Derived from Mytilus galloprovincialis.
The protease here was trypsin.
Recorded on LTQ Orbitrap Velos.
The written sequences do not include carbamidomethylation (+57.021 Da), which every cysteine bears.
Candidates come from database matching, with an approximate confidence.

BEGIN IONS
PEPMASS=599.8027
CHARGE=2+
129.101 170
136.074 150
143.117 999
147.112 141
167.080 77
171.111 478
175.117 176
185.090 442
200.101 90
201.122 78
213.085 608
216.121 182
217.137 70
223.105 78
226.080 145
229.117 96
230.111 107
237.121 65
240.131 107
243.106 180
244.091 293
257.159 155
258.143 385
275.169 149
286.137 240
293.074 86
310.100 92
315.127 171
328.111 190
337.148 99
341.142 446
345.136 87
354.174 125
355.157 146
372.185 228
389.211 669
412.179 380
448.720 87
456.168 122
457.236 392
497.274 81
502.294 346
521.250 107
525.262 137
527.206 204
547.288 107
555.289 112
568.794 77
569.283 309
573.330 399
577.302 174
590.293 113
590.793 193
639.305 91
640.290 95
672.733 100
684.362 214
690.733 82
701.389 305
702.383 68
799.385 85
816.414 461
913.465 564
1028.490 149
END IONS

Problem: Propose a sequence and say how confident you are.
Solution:
1) GIDPDQAINQK | 99%

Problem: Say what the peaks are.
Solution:
y1-H2O 129.101
a2 143.117
y1 147.112
b2 171.111
DP-CO internal 185.090
QA internal 200.101
ID-CO internal 201.122
DP internal 213.085
ID internal 229.117
NQ internal 243.106
DQ internal 244.091
y2-H2O 257.159
a3 258.143
y2 275.169
b3 286.137
DQA internal 315.127
DPD internal 328.111
PDQ internal 341.142
y3-NH3 372.185
y3 389.211
PDQA internal 412.179
y8-NH3++ 448.720
DPDQ internal 456.168
y8++ 457.236
y4 502.294
PDQAI internal 525.262
y5 573.330
prec-H2O++ 590.793
PDQAIN internal 639.305
y6-NH3 684.362
y6 701.389
y7-NH3 799.385
y7 816.414
y8 913.465
y9 1028.490